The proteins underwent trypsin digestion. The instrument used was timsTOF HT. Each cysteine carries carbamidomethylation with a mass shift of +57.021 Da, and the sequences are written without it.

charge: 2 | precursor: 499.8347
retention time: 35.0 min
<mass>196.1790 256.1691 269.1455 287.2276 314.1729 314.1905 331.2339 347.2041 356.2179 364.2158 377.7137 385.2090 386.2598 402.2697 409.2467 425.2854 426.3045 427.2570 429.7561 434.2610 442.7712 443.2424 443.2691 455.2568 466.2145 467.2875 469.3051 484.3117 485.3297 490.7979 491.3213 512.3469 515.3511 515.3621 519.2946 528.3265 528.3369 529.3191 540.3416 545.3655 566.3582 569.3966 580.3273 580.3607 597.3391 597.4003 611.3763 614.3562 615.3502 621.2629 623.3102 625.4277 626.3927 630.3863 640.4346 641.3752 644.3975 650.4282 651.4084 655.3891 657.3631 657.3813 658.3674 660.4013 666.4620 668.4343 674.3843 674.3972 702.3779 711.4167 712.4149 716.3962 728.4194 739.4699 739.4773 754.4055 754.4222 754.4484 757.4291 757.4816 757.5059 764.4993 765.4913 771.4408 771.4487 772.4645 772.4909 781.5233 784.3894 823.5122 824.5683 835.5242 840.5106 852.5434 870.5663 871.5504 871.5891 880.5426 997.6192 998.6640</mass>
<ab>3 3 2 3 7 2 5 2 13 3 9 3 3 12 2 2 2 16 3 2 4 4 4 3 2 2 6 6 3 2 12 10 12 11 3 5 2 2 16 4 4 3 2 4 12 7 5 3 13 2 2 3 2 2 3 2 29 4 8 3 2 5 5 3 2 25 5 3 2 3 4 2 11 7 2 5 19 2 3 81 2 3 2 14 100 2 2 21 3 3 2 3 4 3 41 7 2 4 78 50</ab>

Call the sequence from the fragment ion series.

The precursor at m/z 499.8347, charge 2+, has a neutral mass of 997.655 Da.

Start at 19.018 (water plus a proton) and follow the y series from the C-terminus:
y 331.2339: +312.2161 = a gap consistent with R + R
y 402.2697: +71.0358 = A
y 515.3511: +113.0814 = L/I
y 644.3975: +129.0464 = E
y 757.4816: +113.0841 = L/I
y 870.5663: +113.0847 = L/I
Taking the last y ion from MH+ leaves 128.10 = K

b series from the N-terminal end, starting value H+ (1.007):
b 484.3117: +483.3044 = a gap that this step does not resolve
b 597.4003: +113.0886 = L/I
b 668.4343: +71.0340 = A
b 781.5233: +113.0890 = L/I
b 852.5434: +71.0201 = A
MH+ - H2O - last b ion: 128.11 = K

Peptide: KLLEIALAK | calculated mass: 997.654 Da. The steps do not tell L from I, so the letters chosen there are not shown by the ladders.

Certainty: high
Assigned peaks:
y_3	331.2339
y_4	402.2697
y_5	515.3511
y_6	644.3975
y_7	757.4816
y_8	870.5663
b_4	484.3117
b_5	597.4003
b_6	668.4343
b_7	781.5233
b_8	852.5434
y_6-H2O	626.3927
y_6-NH3^2	314.1905
y_7-H2O	739.4699
b_4-NH3	467.2875
b_6-H2O	650.4282
b_6-NH3	651.4084
b_7-NH3	764.4993
b_8-NH3	835.5242
a_6	640.4346
prec-NH3^2	491.3213
prec	998.6640
internal EIA	314.1729
internal LLE	356.2179
internal LEIA	427.2570
internal LLEI	469.3051